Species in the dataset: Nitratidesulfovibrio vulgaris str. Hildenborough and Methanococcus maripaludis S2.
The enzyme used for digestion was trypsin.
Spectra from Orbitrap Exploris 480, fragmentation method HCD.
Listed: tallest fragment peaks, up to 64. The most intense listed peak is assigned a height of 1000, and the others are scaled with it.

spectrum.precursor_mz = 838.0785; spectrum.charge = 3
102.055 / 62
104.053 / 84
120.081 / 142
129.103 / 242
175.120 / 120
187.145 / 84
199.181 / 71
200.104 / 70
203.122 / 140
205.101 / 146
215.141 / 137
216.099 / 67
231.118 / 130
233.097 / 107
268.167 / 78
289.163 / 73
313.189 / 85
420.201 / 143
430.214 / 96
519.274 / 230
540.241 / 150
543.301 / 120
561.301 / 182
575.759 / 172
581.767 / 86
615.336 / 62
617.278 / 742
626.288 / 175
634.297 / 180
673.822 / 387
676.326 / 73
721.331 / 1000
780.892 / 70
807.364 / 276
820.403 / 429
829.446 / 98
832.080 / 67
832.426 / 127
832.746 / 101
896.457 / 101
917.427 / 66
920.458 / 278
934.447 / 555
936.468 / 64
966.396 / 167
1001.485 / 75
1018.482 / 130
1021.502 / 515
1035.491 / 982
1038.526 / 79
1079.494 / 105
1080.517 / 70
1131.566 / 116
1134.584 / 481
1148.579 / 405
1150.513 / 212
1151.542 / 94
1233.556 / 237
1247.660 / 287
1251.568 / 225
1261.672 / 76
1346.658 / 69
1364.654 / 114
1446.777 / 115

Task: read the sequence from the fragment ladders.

For precursor m/z 838.0785 and charge 3+: neutral mass 2511.214 Da.

The y ions, taken from the C-terminus, build up from water plus a proton (19.018):
y1 175.120: +156.102 = R
y2 289.163: +114.043 = N
y3 420.201: +131.038 = M
y4 519.274: +99.073 = V
y5 634.297: +115.023 = D
y6 721.331: +87.034 = S
y7 820.403: +99.072 = V
y8 934.447: +114.044 = N
y9 1035.491: +101.044 = T
y10 1148.579: +113.088 = L/I
y11 1261.672: +113.093 = L/I
Gap between the last y ion and the whole peptide (MH+): 1250.55 = an unread stretch

b ions in order from the N-terminus, measured from a proton (1.007):
b2 233.097: +232.090 = a gap, perhaps M + T
b? 966.396: +733.299 = an unread stretch
b? 1079.494: +113.098 = L/I
b? 1150.513: +71.019 = A
b? 1251.568: +101.055 = T
b? 1364.654: +113.086 = L/I

The steps fix <gap 232.090><gap 733.299>LATLLTNVSDVMNR, where a mass stands for residues that they leave open. Read L as L or I.

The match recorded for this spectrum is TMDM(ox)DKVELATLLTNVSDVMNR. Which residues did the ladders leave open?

232.090 = TM (calculated 232.088)
733.299 = DM(ox)DKVE (calculated 733.295)
The peptide's calculated mass is 2511.202 Da.

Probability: 95%
Labelled peaks: {"imm. E": 102.055, "imm. M": 104.053, "y1": 175.120, "internal TL-CO": 187.145, "a2": 205.101, "internal TL": 215.141, "internal TN": 216.099, "b2": 233.097, "y2": 289.163, "y3": 420.201, "y4": 519.274, "b9²⁺": 540.241, "b10²⁺": 575.759, "y5-NH3": 617.278, "b11²⁺": 626.288, "y5": 634.297, "b12-H2O²⁺": 673.822, "y6": 721.331, "b14-H2O²⁺": 780.892, "y7": 820.403, "y15-H2O²⁺": 829.446, "precursor-H2O³⁺": 832.080, "b16²⁺": 896.457, "y8-NH3": 917.427, "y8": 934.447, "b8": 966.396, "y9-NH3": 1018.482, "y9": 1035.491, "b9": 1079.494, "y10-NH3": 1131.566, "y10": 1148.579, "b10": 1150.513, "b11-H2O": 1233.556, "b11": 1251.568, "y11": 1261.672, "b12-H2O": 1346.658, "b12": 1364.654}
Likely interfering peptide: MVAQLLTLMDGLESR/2 at m/z 838.94, with b2 231.118, b4 430.214, b5 543.301, y5 561.301, y6 676.326, y8 920.458, y9 1021.502, y10 1134.584, y13 1446.777